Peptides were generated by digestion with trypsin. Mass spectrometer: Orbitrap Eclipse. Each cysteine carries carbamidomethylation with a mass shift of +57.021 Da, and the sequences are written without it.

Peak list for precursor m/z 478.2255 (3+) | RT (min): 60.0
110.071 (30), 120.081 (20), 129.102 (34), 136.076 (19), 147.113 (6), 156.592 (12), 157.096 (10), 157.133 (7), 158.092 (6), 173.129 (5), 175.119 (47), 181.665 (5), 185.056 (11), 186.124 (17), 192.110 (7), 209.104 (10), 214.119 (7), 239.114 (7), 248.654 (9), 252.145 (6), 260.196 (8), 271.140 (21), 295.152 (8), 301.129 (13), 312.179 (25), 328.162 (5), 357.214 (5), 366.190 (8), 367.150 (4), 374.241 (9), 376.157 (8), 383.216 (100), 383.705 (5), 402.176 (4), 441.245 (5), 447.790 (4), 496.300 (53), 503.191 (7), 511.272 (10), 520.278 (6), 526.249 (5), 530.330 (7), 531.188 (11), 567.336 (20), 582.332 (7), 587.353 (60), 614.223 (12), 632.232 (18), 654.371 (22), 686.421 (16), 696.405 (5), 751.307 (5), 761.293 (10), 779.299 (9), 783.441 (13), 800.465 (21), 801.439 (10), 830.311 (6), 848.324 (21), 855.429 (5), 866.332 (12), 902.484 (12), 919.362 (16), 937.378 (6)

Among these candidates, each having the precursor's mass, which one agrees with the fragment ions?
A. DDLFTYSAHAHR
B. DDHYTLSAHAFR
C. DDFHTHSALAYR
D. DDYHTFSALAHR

Best fit: D

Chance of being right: 99%
Marked peaks: 383.22 = y3; 496.30 = y4; 175.12 = y1; 110.07 = H immonium; 312.18 = y2; 654.37 = y6; 848.32 = b7-H2O; 120.08 = F immonium; 567.34 = y5; 136.08 = Y immonium; 632.23 = b5; 919.36 = b8-H2O; 301.13 = YH internal; 614.22 = b5-H2O; 866.33 = b7; 902.48 = y8; 156.59 = y2++; 531.19 = b4; 761.29 = b6-H2O; 511.27 = y9-H2O++; 801.44 = y7; 209.10 = AH internal; 248.65 = y4++; 779.30 = b6; 295.15 = y2-NH3; 366.19 = y3-NH3; 239.11 = HT internal; 503.19 = a4; 192.11 = y3++; 937.38 = b8; 158.09 = y1-NH3; 520.28 = y9++; 751.31 = a6; 402.18 = YHT internal
Likely interfering peptide: GVNVGGVNLK, charge 2, m/z 478.78; its peaks: 147.11 = y1; 157.10 = b2; 260.20 = y2; 271.14 = b3; 374.24 = y3; 530.33 = y5; 587.35 = y6; 686.42 = y7; 800.47 = y8